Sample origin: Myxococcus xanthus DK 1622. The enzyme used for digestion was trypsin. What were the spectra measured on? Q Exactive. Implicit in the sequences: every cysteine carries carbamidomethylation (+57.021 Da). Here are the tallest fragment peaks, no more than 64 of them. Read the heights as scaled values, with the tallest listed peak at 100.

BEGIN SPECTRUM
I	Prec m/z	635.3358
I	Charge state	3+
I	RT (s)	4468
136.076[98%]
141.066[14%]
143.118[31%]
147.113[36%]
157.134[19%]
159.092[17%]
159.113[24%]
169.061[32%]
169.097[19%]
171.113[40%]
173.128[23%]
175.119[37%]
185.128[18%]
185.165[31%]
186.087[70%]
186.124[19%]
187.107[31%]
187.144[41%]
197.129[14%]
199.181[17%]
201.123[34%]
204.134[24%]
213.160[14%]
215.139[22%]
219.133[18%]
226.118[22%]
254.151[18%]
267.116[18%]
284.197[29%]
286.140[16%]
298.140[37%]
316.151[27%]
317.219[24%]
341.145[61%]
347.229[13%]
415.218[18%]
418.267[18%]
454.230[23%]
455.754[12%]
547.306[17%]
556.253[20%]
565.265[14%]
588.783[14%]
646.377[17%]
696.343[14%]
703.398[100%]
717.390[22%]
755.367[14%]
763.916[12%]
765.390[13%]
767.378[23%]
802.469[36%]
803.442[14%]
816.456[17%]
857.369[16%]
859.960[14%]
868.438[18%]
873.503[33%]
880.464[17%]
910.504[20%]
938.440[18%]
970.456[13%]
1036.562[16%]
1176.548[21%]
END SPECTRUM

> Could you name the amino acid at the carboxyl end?
That is lysine (K).

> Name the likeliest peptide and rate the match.
VSEVPQDLYAVGVEATVK
How sure: firm

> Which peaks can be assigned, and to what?
147.113 y1 | 347.229 y3 | 418.267 y4 | 547.306 y5 | 646.377 y6 | 703.398 y7 | 802.469 y8 | 873.503 y9 | 1036.562 y10 | 187.107 b2 | 316.151 b3 | 415.218 b4 | 755.367 b7 | 868.438 b8 | 201.123 y4-NH3^2 | 169.097 b2-H2O | 298.140 b3-H2O | 159.113 a2 | 286.140 int(GVE) | 341.145 int(PQD) | 454.230 int(EVPQ) | 136.076 Imm-Y

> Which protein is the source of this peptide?
Uncharacterized protein (MXAN_0027, Q1DGB3), residues 211 to 228.

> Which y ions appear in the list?
y1, y3, y4, y5, y6, y7, y8, y9 and y10.

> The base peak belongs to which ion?
The m/z 703.398 peak is y7, meaning the last 7 residues (GVEATVK), charge 1+.

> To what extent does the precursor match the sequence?
By calculation the m/z is 635.3386, which means an error of -4.3 ppm.